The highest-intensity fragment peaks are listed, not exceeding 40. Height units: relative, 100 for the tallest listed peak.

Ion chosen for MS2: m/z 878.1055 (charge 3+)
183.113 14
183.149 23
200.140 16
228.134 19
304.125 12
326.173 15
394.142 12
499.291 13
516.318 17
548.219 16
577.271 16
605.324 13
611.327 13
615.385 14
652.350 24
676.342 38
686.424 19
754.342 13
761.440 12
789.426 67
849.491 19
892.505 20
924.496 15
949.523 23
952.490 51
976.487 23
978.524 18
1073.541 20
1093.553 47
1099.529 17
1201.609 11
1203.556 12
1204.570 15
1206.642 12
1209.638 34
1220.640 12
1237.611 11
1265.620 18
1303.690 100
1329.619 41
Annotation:
516.318,y_4
615.385,y_5
686.424,y_6
849.491,y_7
978.524,y_8
1093.553,y_9
1206.642,y_10
1303.690,y_11
652.350,y_11++
577.271,b_5
676.342,b_6
789.426,b_7
952.490,b_8
1099.529,b_9
1329.619,b_11
499.291,y_4-NH3
1265.620,b_11-CH4SO
924.496,a_8
200.140,internal-VQ-CO
228.134,internal-VQ
326.173,internal-PID
Rank 1: SRGFEVLYM[Oxidation]TEPIDEYAVQQLK (99%)
Mods: oxidation on M9
Formula: C118H182N28O38S
Calculated monoisotopic mass: 2631.2891 Da
Mass error: +2.1 ppm
Intensity explained: 66%
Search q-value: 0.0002
Stretches of unproven order: S1-E5, T10-E11, Q19-K22

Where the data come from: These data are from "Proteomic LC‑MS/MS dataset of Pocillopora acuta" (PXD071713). Sample from Pocillopora acuta. Conditions of this sample: material: whole larvae (pool of 10); time: stage 4 settler. Enzyme: trypsin. Fragmentation by HCD; spectra measured on Q Exactive HF.